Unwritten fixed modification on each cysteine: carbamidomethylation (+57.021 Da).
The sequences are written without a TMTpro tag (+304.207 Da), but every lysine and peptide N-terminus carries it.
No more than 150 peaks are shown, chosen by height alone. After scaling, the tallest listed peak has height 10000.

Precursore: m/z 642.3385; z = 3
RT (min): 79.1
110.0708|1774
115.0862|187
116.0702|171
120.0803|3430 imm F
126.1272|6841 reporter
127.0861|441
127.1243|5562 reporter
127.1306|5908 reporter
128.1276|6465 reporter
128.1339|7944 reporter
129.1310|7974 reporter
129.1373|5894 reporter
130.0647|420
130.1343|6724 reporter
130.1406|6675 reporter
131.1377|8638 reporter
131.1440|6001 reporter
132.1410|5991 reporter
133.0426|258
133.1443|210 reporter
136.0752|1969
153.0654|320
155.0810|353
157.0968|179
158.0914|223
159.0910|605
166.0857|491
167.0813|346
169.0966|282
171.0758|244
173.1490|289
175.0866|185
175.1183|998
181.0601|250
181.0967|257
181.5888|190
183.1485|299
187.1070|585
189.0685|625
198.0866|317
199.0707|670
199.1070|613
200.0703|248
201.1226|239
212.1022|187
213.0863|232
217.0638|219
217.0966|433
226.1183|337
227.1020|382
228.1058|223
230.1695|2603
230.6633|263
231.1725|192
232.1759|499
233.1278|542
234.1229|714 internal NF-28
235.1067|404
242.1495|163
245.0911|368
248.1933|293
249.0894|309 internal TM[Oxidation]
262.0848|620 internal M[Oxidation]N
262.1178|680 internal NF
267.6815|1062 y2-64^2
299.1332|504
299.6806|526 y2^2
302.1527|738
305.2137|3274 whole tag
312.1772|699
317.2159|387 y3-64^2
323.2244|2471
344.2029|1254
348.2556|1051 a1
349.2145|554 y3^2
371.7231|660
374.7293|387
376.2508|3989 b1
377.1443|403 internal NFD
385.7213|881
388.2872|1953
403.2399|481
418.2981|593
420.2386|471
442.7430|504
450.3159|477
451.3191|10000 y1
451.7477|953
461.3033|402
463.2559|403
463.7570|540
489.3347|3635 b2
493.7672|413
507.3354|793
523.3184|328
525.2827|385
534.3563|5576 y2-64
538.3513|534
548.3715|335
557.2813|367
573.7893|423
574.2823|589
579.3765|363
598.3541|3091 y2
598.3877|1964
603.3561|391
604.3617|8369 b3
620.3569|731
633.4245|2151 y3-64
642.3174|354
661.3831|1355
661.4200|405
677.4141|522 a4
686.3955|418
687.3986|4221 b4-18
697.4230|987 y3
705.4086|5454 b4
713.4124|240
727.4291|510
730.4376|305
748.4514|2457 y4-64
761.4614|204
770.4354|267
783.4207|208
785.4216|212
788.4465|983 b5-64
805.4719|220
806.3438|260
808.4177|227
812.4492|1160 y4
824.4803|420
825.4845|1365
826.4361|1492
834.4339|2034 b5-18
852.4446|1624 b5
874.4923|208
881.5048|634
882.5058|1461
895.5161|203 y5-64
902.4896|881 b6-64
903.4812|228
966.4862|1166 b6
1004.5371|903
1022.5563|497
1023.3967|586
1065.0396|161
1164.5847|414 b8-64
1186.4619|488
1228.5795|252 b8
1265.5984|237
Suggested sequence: ALDTM[Oxidation]NFDVM[Oxidation]K - confident, 99%
Mods: oxidation on M5 and oxidation on M10
Theoretical neutral mass: 1923.9931 Da
Precursor error: +0.3 ppm
Explained intensity: 73%
Bond coverage: 10 of 10
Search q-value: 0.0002
Organism: Mus musculus
Order not fixed by the main ion series: none

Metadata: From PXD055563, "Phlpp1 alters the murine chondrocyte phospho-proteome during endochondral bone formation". The sample was sourced from Mus musculus. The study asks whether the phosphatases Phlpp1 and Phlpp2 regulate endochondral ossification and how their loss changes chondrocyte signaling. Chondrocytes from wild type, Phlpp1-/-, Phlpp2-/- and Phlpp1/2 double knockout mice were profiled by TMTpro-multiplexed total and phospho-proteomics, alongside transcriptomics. Proteolytic enzyme: trypsin. Instrument | Orbitrap Fusion Lumos.